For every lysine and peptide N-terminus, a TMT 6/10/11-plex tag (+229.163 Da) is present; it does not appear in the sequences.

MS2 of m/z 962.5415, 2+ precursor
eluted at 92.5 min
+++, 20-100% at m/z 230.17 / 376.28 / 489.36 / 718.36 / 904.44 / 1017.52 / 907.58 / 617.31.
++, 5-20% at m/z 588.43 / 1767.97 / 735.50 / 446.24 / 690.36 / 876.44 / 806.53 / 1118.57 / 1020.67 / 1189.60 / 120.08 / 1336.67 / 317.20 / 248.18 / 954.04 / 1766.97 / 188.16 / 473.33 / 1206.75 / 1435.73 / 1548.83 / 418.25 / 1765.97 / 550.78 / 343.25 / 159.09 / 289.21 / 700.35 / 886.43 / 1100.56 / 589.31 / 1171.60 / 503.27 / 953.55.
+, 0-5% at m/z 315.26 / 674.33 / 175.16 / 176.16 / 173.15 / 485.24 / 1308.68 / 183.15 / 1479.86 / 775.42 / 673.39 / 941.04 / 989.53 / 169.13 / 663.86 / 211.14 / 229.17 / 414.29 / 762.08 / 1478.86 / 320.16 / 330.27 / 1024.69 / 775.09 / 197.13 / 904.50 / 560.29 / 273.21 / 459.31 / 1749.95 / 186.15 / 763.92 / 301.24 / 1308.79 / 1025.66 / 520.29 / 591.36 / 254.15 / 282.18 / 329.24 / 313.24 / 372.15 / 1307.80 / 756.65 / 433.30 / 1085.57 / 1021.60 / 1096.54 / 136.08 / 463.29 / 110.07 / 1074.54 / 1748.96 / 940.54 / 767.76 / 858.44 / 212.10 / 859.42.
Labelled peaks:
m/z 120.08: Imm-F
m/z 159.09: Imm-W
m/z 230.17: cleaved tag
m/z 289.21: a1
m/z 317.20: b1
m/z 320.16: int TAF
m/z 376.28: y1
m/z 418.25: a2
m/z 446.24: b2
m/z 489.36: y2
m/z 503.27: b3
m/z 588.43: y3
m/z 589.31: a4
m/z 617.31: b4
m/z 690.36: a5
m/z 700.35: b5-H2O
m/z 718.36: b5
m/z 735.50: y4
m/z 806.53: y5
m/z 876.44: a6
m/z 886.43: b6-H2O
m/z 904.44: b6
m/z 907.58: y6
m/z 953.55: p-H2O 2+
m/z 954.04: p-NH3 2+
m/z 989.53: a7
m/z 1017.52: b7
m/z 1020.67: y7
m/z 1100.56: b8-H2O
m/z 1118.57: b8
m/z 1171.60: b9-H2O
m/z 1189.60: b9
m/z 1206.75: y8
m/z 1307.80: y9
m/z 1308.68: a10
m/z 1308.79: y9 M+1
m/z 1336.67: b10
m/z 1435.73: b11
m/z 1478.86: y11
m/z 1479.86: y11 M+1
m/z 1548.83: b12
Possible peptides:
* SEGNTWLTAFVLK	near certain, 99%
Chemical formula: C84[13C]8H144N18[15N]2O24; Matched intensity: 72%; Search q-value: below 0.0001; Measured neutral mass: 1923.068 Da; Order not fixed by the main ion series: none

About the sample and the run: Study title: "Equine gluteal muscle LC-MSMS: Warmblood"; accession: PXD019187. Origin (species): Equus caballus. Experimental condition: strain: Warmblood; material: gluteus medius muscle; mixed groups: myofibrillar myopathy and control horses in one TMT10 set; extract: RIPA buffer protein extract, tryptic peptides. Digestion protease: trypsin. Tandem mass spectra were obtained on Q Exactive HF.